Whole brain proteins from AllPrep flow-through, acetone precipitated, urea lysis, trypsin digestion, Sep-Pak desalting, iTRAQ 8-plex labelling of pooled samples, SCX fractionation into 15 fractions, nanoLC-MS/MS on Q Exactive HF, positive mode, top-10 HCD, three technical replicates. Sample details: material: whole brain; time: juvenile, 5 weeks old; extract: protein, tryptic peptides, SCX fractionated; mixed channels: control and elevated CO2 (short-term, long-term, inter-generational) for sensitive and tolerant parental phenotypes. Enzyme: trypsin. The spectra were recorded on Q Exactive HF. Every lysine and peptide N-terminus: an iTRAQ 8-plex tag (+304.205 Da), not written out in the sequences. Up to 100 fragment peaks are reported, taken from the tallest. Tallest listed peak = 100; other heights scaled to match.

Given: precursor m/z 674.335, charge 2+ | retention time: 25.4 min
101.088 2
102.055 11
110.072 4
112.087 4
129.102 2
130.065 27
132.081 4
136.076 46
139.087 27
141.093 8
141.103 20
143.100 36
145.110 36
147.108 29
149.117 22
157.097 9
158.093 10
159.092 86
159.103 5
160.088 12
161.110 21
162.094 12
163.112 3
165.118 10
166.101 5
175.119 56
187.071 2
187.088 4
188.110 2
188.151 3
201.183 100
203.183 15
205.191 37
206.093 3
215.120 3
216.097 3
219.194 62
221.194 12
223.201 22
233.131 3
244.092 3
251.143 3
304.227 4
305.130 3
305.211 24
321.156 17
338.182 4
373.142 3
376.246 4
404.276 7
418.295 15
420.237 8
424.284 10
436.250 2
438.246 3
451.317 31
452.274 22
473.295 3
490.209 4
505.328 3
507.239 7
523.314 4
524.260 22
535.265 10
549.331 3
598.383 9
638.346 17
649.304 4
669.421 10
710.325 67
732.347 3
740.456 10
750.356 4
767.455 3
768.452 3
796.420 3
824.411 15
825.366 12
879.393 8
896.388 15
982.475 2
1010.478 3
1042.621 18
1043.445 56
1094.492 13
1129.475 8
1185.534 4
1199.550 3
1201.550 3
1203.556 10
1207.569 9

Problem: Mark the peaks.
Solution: 175.119 -> y1+ | 338.182 -> y2+ | 524.260 -> y3+ | 710.325 -> y5+ | 896.388 -> y7+ | 452.274 -> b1+ | 523.314 -> b2+ | 638.346 -> b3+ | 824.411 -> b5+ | 1010.478 -> b6+ | 158.093 -> y1-NH3+ | 321.156 -> y2-NH3+ | 507.239 -> y3-NH3+ | 424.284 -> a1+ | 244.092 -> internal-ADG | 102.055 -> imm. E | 112.087 -> imm. R-NH3 | 136.076 -> imm. Y | 159.092 -> imm. W | 305.211 -> tag ion

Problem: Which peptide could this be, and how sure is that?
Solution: FADGEWYR (prob. 0.99)
Looks chimeric with: DDNTETNWAAFK [z=3] - 451.317 -> y1+ | 535.265 -> b2+ | 598.383 -> y2+ | 669.421 -> y3+ | 740.456 -> y4+ | 750.356 -> b4+ | 879.393 -> b5+ | 1094.492 -> b7+